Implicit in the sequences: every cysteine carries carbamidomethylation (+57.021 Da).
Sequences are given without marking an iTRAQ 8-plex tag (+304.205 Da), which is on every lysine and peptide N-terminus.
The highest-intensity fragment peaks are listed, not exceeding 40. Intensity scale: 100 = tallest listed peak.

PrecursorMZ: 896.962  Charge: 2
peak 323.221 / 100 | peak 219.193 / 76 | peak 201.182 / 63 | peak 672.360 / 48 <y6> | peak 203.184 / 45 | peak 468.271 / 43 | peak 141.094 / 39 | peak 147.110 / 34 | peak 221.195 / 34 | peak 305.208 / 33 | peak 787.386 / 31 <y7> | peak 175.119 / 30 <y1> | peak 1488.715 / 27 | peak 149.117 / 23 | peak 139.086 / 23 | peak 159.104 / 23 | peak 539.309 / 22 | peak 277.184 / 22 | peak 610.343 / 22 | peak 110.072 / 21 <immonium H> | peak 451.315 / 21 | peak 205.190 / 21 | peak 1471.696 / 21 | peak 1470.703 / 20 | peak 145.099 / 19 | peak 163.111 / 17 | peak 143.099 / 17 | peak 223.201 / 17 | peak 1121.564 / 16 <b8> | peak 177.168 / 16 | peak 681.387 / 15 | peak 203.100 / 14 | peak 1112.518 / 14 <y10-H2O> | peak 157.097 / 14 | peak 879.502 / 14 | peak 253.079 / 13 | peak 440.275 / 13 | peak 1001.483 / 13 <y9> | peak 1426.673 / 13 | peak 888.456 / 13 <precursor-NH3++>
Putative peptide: TSGLEVDDVHGGFR
Certainty: good
Modified residues: only the fixed ones
Monoisotopic mass: 1791.9058 Da
Matched intensity: 17%
Cleavages seen: 4 of 13
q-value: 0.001
Precursor neutral mass: 1791.909 Da
Stretches of unproven order: T1-E5, V6-D7, V9-F13

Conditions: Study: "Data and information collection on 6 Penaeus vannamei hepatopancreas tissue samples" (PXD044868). Organism: Penaeus vannamei. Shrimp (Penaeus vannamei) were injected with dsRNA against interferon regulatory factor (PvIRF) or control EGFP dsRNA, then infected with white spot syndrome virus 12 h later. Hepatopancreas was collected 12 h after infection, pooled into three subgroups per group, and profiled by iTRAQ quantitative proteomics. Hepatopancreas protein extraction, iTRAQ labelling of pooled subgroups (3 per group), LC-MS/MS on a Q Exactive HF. Experimental condition: material: hepatopancreas; treatment: white spot syndrome virus infection; time: 12 h post infection. Cleavage enzyme: trypsin. The peptides were measured on Q Exactive HF.